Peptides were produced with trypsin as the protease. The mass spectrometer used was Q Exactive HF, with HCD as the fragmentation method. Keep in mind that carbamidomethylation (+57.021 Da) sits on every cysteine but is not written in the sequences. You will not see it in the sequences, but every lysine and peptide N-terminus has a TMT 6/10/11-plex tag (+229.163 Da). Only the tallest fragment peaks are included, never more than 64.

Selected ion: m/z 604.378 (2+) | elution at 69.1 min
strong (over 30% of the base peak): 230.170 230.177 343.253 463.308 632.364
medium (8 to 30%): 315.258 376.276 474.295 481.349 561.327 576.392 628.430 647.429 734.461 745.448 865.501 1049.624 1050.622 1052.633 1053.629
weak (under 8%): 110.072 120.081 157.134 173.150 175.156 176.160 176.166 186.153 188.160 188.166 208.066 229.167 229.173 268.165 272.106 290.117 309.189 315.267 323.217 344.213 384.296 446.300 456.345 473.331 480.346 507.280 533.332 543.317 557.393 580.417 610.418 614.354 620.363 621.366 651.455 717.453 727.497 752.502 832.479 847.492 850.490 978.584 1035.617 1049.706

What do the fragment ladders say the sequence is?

The precursor appears at m/z 604.378 with charge 2+; its neutral mass is 1206.741 Da.

The y series goes from the C-terminus, and its starting value is water plus a proton (19.018):
y1 376.276: +357.258 = K(+229.16)
y2 463.308: +87.032 = S
y3 576.392: +113.084 = L/I
y4 647.429: +71.037 = A
y5 734.461: +87.032 = S
y6 865.501: +131.040 = M
Whole peptide (MH+) minus the last y ion: 342.25 = L/I with the terminal +229.16

Start at 1.007 (a proton) and follow the b series from the N-terminus:
b1 343.253: +342.246 = L/I with the terminal +229.16
b2 474.295: +131.042 = M
b3 561.327: +87.032 = S
b4 632.364: +71.037 = A
b5 745.448: +113.084 = L/I
b6 832.479: +87.031 = S
How far from the last b ion to MH+ minus water? 357.26 = K(+229.16)

Matched peptide: LMSAISK. Calculated mass: 1206.741 Da. Note that the steps do not separate L from I.

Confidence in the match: secure
Annotation:
  376.276 y1
  463.308 y2
  576.392 y3
  647.429 y4
  734.461 y5
  865.501 y6
  343.253 b1
  474.295 b2
  561.327 b3
  632.364 b4
  745.448 b5
  832.479 b6
  847.492 y6-18
  543.317 b3-18
  614.354 b4-18
  315.258 a1
  446.300 a2
  533.332 a3
  717.453 a5
  272.106 int. MSA-18
  290.117 int. MSA
  230.170 whole tag